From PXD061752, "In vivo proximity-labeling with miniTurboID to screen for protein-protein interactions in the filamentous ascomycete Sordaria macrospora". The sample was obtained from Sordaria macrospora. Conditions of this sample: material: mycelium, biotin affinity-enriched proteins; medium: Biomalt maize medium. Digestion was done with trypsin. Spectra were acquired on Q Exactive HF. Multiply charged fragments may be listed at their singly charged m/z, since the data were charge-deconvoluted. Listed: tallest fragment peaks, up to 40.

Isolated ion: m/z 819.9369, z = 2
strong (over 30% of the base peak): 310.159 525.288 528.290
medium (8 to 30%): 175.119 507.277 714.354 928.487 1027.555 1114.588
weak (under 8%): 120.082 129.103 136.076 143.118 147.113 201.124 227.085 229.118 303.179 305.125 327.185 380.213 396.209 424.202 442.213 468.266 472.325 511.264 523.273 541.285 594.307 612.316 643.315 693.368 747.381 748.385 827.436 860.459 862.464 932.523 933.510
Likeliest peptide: GLK(+226.08)SVTLADPQQR (high, 90%)
Elemental formula: C70H119N21O22S; Theoretical neutral mass: 1637.8559 Da; Explained intensity: 66%; Cleavages seen: 9 of 12; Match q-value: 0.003; Neutral mass: 1637.859 Da; Stretches of unproven order: G1-K3, P10-Q11
Explained peaks:
- 175.119: y1 +R
- 303.179: y2 +Q
- 528.290: y4 +PQ
- 643.315: y5 +D
- 714.354: y6 +A
- 827.436: y7 +L
- 928.487: y8 +T
- 1027.555: y9 +V
- 1114.588: y10 +S
- 525.288: b3 +GLK(+226.08)
- 612.316: b4 +S
- 511.264: y4-NH3
- 507.277: b3-H2O
- 594.307: b4-H2O
- 143.118: a2
- 201.124: internal VT
- 424.202: internal K(+226.08)S-H2O
- 442.213: internal K(+226.08)S
- 468.266: internal LK(+226.08)
- 523.273: internal K(+226.08)SV-H2O
- 541.285: internal K(+226.08)SV